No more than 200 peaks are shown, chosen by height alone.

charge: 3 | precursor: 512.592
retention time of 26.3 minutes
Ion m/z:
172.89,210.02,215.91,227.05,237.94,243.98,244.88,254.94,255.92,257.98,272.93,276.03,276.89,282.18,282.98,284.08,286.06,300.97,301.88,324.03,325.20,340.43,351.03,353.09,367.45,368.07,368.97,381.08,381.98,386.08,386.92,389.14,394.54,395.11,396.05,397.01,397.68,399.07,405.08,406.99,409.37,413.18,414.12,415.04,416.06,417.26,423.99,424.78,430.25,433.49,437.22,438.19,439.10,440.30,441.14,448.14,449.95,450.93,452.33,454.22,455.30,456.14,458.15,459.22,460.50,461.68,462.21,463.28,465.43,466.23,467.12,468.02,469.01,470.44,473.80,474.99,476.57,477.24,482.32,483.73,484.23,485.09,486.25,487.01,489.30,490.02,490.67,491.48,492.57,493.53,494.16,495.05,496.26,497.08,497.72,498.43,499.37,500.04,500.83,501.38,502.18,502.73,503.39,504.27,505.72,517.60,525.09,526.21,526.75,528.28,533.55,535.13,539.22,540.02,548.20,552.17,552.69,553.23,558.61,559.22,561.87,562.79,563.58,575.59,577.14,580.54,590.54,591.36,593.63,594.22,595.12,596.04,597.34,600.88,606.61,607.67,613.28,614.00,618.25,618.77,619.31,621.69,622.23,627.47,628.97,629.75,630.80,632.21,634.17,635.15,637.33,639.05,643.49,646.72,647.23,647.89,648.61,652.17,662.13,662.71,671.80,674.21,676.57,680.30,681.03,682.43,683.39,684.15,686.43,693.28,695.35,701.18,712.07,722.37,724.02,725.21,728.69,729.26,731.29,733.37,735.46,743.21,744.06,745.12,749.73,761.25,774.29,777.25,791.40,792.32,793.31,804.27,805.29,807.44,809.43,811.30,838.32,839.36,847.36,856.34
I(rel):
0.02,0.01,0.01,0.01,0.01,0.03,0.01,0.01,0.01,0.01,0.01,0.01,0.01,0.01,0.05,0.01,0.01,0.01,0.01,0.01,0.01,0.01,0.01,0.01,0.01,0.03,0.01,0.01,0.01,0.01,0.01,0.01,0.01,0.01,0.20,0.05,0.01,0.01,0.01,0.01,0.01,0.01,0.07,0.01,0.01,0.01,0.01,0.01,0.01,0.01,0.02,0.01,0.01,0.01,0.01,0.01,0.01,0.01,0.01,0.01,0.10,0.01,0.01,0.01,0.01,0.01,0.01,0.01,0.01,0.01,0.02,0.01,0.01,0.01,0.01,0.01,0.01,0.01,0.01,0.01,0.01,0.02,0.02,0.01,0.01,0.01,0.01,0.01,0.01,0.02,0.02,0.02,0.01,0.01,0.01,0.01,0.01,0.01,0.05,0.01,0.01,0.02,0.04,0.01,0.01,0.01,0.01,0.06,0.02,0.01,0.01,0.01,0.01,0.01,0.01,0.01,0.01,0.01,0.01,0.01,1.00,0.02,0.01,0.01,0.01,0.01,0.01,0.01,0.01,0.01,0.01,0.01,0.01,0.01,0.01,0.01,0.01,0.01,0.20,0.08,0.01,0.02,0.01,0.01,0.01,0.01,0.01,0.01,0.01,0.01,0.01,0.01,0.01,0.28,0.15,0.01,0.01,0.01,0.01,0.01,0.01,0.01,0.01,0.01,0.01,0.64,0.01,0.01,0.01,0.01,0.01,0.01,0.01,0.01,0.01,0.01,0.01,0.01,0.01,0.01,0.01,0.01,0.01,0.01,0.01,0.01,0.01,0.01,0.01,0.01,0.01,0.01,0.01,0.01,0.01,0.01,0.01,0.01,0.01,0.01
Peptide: GDAGLAEEIKFEEK (very high)
Molecular formula: C67H106N16O25
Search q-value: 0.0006
Fragment ions:
- 526.21: y8^2+
- 561.87: y9^2+
- 618.25: y10^2+
- 646.72: y11^2+
- 682.43: y12^2+
- 455.30: y12^3+
- 243.98: b3
- 414.12: b5
- 282.98: b4-H2O
- 396.05: b5-H2O
- 397.01: b5-H2O M+1
- 415.04: b5 M+1

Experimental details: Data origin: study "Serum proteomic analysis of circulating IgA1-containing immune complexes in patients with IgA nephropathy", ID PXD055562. The digesting enzyme was trypsin. Instrument used: LTQ Orbitrap Velos. Expect fragment mass errors of up to 0.5 m/z.